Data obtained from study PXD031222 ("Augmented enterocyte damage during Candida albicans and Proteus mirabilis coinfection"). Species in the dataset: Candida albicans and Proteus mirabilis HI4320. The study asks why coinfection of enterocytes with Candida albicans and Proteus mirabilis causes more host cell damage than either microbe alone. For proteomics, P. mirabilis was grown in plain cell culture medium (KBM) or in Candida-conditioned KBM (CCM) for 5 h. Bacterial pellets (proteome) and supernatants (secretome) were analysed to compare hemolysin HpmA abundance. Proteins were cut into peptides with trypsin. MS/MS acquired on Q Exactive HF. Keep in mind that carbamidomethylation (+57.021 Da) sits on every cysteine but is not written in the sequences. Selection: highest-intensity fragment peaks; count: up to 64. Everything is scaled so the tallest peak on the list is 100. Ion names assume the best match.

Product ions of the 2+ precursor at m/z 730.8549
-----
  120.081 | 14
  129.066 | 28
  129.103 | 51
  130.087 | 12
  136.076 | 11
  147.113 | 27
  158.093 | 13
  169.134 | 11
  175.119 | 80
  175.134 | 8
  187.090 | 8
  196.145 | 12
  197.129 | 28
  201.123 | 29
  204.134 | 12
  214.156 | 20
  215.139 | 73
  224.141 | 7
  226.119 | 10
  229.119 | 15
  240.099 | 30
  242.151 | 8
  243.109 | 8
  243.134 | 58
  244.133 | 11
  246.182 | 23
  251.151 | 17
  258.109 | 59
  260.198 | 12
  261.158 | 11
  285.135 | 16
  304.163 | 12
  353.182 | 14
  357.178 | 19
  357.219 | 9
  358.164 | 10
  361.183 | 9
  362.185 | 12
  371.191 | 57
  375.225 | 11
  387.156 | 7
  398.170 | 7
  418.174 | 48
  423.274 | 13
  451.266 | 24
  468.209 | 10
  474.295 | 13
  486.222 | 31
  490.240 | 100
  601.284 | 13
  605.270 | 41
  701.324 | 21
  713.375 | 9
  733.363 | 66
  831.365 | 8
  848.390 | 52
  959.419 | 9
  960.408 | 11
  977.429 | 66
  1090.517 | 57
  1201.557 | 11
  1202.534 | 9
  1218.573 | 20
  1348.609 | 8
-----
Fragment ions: y1-NH3 at 158.09, y1 at 175.12, QL-CO internal at 214.16, a2 at 215.14, EQ-H2O internal at 240.10, QL internal at 242.15, b2 at 243.13, EQ internal at 258.11, y2 at 304.16, b3-H2O at 353.18, b3 at 371.19, QLED internal at 486.22, y3 at 490.24, y4 at 605.27, y5 at 733.36, y6-NH3 at 831.37, y6 at 848.39, y7-H2O at 959.42, y7-NH3 at 960.41, y7 at 977.43, y8 at 1090.52, y9-NH3 at 1201.56, y9 at 1218.57
Candidates:
  IEQLEDKDWER | 99%
Modifications: none; Monoisotopic mass: 1459.6943 Da; Precursor error: +0.6 ppm; Matched intensity: 59%; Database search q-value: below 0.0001; Precursor neutral mass: 1459.695 Da; Residues whose order the peaks leave open: I1-E2